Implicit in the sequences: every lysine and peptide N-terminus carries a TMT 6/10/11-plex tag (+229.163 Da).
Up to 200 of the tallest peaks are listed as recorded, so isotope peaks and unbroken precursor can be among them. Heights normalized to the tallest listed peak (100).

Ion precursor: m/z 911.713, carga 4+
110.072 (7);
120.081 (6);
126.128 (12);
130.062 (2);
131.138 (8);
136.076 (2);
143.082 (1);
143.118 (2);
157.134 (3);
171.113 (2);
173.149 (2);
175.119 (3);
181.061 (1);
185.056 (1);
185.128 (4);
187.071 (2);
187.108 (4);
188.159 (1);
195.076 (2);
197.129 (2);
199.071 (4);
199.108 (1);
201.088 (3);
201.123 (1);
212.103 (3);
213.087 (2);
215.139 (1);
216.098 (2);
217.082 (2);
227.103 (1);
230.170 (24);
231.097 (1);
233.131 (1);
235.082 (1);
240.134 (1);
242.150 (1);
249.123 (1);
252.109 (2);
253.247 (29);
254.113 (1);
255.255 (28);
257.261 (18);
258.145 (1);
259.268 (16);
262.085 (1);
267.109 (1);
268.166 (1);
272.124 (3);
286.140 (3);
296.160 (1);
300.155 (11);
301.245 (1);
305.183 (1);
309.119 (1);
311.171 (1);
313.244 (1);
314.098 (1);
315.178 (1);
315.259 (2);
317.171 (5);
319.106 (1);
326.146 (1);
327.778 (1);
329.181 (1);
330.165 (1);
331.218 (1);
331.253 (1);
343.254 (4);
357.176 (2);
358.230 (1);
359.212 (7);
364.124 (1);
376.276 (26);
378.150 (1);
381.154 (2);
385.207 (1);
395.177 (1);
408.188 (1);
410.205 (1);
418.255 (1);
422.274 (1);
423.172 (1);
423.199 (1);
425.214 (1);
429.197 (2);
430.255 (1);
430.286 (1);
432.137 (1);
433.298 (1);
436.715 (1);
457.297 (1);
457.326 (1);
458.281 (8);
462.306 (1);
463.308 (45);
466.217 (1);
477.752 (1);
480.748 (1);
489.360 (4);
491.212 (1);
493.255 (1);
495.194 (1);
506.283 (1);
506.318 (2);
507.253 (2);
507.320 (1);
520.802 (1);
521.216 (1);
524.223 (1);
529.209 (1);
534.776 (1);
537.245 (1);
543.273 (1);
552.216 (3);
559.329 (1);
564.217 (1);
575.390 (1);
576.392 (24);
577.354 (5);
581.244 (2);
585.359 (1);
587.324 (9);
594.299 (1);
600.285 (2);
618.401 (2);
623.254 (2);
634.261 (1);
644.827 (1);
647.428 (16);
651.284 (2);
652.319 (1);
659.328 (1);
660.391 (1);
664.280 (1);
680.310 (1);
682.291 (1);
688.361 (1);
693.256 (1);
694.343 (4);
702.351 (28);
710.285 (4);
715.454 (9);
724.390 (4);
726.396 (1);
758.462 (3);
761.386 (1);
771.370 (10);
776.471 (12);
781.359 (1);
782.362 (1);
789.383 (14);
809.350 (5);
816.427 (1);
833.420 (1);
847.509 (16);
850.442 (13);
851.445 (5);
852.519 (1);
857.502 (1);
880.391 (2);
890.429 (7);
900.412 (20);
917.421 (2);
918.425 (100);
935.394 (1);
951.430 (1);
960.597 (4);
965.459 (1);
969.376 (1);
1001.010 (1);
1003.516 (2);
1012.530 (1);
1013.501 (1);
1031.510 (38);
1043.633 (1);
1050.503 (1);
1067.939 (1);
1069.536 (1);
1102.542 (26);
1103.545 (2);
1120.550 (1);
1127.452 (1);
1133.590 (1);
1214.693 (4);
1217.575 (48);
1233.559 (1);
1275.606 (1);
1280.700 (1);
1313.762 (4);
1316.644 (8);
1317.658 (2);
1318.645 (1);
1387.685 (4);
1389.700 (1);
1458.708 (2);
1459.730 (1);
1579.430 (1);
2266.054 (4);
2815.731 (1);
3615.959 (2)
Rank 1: EVEDSELADVAAVSAGNNHEVGNM(ox)IAEALSK (prob. 0.99)
Formula: C147[13C]8H253N39[15N]2O57S
Backbone bonds with an ion: 19 of 30
Observed mass: 3642.823 Da
Order not shown by the fragments: V13-M24
Peak annotations:
ion	m/z
b6	918.425
b9	1217.575
y2	463.308
b7	1031.510
b4	702.351
b8	1102.542
y1	376.276
intact tag	230.170
y3	576.392
b6-H2O	900.412
y6	847.509
y4	647.428
b5	789.383
reporter ion	126.128
y5	776.471
int LAD	300.155
b5-H2O	771.370
b3	587.324
b10	1316.644
reporter ion	131.138
b2	458.281
b1	359.212
a6	890.429
imm H	110.072
y7	960.597
b11	1387.685
y10-CH4SO	1214.693
y11-CH4SO	1313.762
int SE-H2O	199.071
int VS	187.108
int LA	185.128
int AE	201.088
int ADV	286.140
int LA-CO	157.134
int AEA	272.124
y5-H2O	758.462
int VA	171.113
int SE	217.082
int ELAD	429.197
b10 isotope	1317.658
int VA-CO	143.118
int NH	252.109
b8 isotope	1103.545
int SAG	216.098
int AD	187.071
a7	1003.516
int NHE	381.154
int ADVA	357.176
b12	1458.708
int GNM(ox)	319.106
b7-H2O	1013.501
a3	559.329
int HE	267.109
a1	331.218
int AVS	258.145
int GNNH	423.172
a5	761.386
int LS	201.123
y8-CH4SO	1043.633
int AVS-H2O	240.134
int AA	143.082
int NNHE	495.194
a2	430.286
int VAA	242.150
int NM(ox)	262.085
int AEA-H2O	254.113
int AAVS	329.181
int IAEA	385.207
int HEVG	423.199
int SEL	330.165
Likely also present: IYAM(ox)FTNTDESTFDPSIGAYSR/3 at m/z 911.10, with y1 175.119, y3 425.214, b2 506.318, b3 577.354, b4 724.390, y8 850.442

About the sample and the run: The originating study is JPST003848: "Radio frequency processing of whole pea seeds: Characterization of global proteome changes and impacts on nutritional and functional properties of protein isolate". Sample: Lathyrus oleraceus subsp. oleraceus. Conditions of this sample: material: seed protein isolate. Proteins were proteolysed with trypsin. Data acquired on Q Exactive.